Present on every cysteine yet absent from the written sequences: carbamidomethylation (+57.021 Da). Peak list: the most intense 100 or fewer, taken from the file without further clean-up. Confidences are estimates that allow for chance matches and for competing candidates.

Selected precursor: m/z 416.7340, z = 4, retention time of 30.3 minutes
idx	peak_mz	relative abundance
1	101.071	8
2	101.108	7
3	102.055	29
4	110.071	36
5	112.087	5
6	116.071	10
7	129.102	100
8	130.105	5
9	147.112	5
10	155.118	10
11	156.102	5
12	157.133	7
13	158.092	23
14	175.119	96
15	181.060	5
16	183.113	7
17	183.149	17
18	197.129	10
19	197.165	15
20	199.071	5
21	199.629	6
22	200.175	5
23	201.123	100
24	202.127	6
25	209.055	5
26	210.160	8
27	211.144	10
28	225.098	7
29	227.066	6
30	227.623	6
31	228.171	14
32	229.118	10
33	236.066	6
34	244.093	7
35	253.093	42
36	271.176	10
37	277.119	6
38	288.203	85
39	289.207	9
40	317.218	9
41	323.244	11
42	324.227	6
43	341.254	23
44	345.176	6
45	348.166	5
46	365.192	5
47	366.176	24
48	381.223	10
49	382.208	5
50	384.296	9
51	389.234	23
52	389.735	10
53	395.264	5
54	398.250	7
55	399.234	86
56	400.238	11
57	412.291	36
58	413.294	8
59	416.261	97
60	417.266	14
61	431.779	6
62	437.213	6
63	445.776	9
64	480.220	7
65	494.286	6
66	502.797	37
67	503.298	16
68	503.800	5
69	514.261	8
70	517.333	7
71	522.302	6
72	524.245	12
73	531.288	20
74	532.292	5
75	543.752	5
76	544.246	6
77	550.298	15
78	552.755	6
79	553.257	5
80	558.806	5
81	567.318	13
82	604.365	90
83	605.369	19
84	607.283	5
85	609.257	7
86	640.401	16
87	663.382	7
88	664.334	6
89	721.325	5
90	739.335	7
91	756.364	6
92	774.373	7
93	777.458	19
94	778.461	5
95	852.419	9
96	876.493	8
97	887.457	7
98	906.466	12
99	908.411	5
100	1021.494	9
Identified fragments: 101.07 Imm-Q, 101.11 a(1), 102.06 Imm-E, 110.07 Imm-H, 112.09 Imm-R-NH3, 158.09 y(1)-NH3, 175.12 y(1), 200.18 a(2), 201.12 internal-ID-CO, 202.13 internal-ID-CO 13C, 210.16 b(2)-H2O, 211.14 b(2)-NH3, 225.10 internal-DH-CO, 228.17 b(2), 229.12 internal-ID, 244.09 internal-NE, 253.09 internal-DH, 271.18 y(2)-NH3, 288.20 y(2), 289.21 y(2) 13C, 323.24 b(3)-H2O, 324.23 b(3)-NH3, 341.25 b(3), 365.19 internal-HLN, 366.18 internal-IDH, 384.30 a(4), 389.23 b(7)^2, 389.74 b(7)^2 13C, 395.26 b(4)-NH3, 398.25 y(3)-H2O, 399.23 y(3)-NH3, 400.24 y(3)-NH3 13C, 412.29 b(4), 413.29 b(4) 13C, 437.21 internal-AIDH, 445.78 b(8)^2, 480.22 internal-DHLN, 494.29 b(9)-NH3^2, 502.80 b(9)^2, 503.30 b(9)^2 13C, 503.80 b(9)^2 13C2, 514.26 y(4)-NH3, 531.29 y(4), 532.29 y(4) 13C, 558.81 b(10)-NH3^2, 567.32 b(10)^2, 640.40 b(6), 756.36 y(6)-H2O, 774.37 y(6), 777.46 b(7), 778.46 b(7) 13C, 887.46 y(7)
Candidate peptides: {"KVLAIDHLNEDQLR": "99%"}
Molecular formula: C72H122N22O23
Calculated mass: 1662.9053 Da
Precursor error: +0.9 ppm
Bond coverage: 10 of 13
Organism: Homo sapiens
Measured neutral mass: 1662.907 Da
Order not shown by the fragments: K1-V2, I5-D6, D11-Q12

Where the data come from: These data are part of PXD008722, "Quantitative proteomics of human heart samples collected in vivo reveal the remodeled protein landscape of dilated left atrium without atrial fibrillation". The sample analysed here came from Homo sapiens. Sample details: material: right atrium biopsy; clinical group: mitral valve regurgitation; fraction: 10. The peptides result from digestion with trypsin. Which instrument and fragmentation? Q Exactive and HCD.